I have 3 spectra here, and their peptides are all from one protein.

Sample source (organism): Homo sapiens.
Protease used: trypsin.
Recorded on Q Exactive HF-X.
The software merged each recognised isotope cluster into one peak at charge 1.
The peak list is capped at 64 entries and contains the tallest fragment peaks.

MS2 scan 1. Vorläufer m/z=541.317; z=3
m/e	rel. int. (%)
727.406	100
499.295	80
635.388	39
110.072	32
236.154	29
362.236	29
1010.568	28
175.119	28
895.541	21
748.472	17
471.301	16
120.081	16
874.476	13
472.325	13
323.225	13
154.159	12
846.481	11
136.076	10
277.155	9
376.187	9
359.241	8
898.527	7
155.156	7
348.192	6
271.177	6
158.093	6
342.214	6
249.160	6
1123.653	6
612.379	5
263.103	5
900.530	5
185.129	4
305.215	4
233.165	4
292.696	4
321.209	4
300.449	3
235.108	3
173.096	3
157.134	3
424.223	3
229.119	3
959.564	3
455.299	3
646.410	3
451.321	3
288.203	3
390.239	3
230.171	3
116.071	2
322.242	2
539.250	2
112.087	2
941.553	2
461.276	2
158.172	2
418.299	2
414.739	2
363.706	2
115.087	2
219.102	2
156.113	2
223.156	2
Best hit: [+304.2071]-GHIDFIYLALR
Confidence in the match: 0.99
Fragment assignments: 175.119 y1; 288.203 y2; 359.241 y3; 472.325 y4; 635.388 y5; 748.472 y6; 895.541 y7; 1010.568 y8; 1123.653 y9; 362.236 b1; 499.295 b2; 612.379 b3; 727.406 b4; 874.476 b5; 158.093 y1-NH3; 271.177 y2-NH3; 342.214 y3-NH3; 455.299 y4-NH3; 471.301 a2; 846.481 a5; 157.134 int LA-CO; 185.129 int LA; 229.119 int ID; 235.108 int DF-CO; 249.160 int IY-CO; 263.103 int DF; 277.155 int IY; 348.192 int YLA; 376.187 int IDF; 390.239 int IYL; 424.223 int FIY; 461.276 int IYLA; 539.250 int DFIY; 110.072 immonium H; 112.087 immonium R-NH3; 120.081 immonium F; 136.076 immonium Y; 305.215 intact tag

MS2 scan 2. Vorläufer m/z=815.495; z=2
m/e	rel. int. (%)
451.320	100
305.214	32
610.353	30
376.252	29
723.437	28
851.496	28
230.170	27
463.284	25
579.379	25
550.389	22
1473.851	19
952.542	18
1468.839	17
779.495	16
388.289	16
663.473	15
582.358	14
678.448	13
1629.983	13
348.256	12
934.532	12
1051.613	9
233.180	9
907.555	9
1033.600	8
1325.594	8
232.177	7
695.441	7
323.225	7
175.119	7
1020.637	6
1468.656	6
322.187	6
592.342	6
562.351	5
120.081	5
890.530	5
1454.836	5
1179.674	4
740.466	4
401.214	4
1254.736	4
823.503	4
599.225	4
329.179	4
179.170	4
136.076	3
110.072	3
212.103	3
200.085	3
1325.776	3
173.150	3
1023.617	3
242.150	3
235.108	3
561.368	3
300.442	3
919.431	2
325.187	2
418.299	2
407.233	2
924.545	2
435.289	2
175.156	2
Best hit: [+304.2071]-ASFLQTVQK[+304.2071]
Confidence in the match: 0.99
Fragment assignments: 451.320 y1; 579.379 y2; 678.448 y3; 779.495 y4; 907.555 y5; 1020.637 y6; 1254.736 y8; 376.252 b1; 463.284 b2; 610.353 b3; 723.437 b4; 851.496 b5; 952.542 b6; 1051.613 b7; 1179.674 b8; 561.368 y2-H2O; 562.351 y2-NH3; 890.530 y5-NH3; 592.342 b3-H2O; 934.532 b6-H2O; 1033.600 b7-H2O; 348.256 a1; 435.289 a2; 582.358 a3; 695.441 a4; 823.503 a5; 924.545 a6; 1023.617 a7; 1629.983 prec; 235.108 int SF; 242.150 int LQ; 120.081 immonium F; 305.214 intact tag

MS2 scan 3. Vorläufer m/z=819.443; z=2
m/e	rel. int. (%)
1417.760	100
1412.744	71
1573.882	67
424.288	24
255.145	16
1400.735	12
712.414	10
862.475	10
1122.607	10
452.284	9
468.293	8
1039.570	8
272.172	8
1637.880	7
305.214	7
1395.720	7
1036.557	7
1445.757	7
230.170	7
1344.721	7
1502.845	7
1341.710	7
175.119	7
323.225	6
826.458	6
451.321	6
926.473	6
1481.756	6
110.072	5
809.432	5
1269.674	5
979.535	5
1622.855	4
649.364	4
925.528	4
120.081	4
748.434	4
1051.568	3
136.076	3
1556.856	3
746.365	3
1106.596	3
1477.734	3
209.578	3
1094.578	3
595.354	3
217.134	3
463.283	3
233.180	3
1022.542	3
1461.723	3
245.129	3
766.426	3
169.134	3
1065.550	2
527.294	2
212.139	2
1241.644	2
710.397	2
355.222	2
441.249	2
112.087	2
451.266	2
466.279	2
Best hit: [+304.2071]-FM[+15.9949]NVNPFPVPR
Confidence in the match: 0.99
Fragment assignments: 175.119 y1; 272.172 y2; 468.293 y4; 712.414 y6; 826.458 y7; 925.528 y8; 1039.570 y9; 452.284 b1; 926.473 b5; 255.145 y2-NH3; 451.266 y4-NH3; 809.432 y7-NH3; 1022.542 y9-NH3; 1122.607 y10-CH4SO; 649.364 b3-CH4SO; 748.434 b4-CH4SO; 862.475 b5-CH4SO; 1106.596 b7-CH4SO; 1445.757 b10-H2O; 424.288 a1; 1637.880 prec; 441.249 int PFPV; 112.087 immonium R-NH3; 120.081 immonium F; 305.214 intact tag

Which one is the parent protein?
Evolutionarily conserved signaling intermediate in Toll pathway, mitochondrial (ECSIT, Q9BQ95).

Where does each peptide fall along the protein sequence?
ASFLQTVQK (87-95), GHIDFIYLALR (105-115), FMNVNPFPVPR (207-217).

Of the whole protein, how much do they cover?
The sequence coverage is 31 of 431 residues, equal to 7%.